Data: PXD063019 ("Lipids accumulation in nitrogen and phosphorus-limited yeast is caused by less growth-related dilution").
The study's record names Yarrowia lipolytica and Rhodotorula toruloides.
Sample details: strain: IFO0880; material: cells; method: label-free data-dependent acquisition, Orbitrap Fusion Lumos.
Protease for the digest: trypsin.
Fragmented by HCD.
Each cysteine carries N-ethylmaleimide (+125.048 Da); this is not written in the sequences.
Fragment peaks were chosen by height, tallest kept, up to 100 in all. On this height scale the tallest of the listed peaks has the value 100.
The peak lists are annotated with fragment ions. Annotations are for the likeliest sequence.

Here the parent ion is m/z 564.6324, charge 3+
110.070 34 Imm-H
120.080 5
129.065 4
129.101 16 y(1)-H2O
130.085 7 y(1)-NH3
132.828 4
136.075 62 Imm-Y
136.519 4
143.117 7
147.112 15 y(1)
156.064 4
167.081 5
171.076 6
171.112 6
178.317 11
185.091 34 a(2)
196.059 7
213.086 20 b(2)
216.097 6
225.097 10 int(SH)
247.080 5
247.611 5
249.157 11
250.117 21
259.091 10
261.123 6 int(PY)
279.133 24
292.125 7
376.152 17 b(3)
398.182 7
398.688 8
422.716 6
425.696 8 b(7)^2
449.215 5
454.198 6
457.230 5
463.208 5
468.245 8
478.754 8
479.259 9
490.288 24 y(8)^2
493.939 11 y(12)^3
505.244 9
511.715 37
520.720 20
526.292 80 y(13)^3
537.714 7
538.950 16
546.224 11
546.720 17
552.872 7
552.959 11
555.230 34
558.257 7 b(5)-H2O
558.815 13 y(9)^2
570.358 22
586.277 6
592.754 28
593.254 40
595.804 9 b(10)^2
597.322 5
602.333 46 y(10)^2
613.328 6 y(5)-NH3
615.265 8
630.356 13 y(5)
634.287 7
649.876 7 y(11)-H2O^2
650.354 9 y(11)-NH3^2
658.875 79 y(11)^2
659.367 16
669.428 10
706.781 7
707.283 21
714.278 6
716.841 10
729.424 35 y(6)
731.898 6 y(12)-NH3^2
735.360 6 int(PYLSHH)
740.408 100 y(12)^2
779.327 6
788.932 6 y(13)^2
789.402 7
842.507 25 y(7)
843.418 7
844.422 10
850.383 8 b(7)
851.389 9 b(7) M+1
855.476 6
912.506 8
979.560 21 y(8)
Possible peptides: {"DPYLSHHIVQNQLK": "99%"}
Molecular formula: C76H118N22O22 | Precursor error: -2.2 ppm | Share of listed intensity explained: 55% | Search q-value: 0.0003 | Observed mass: 1690.875 Da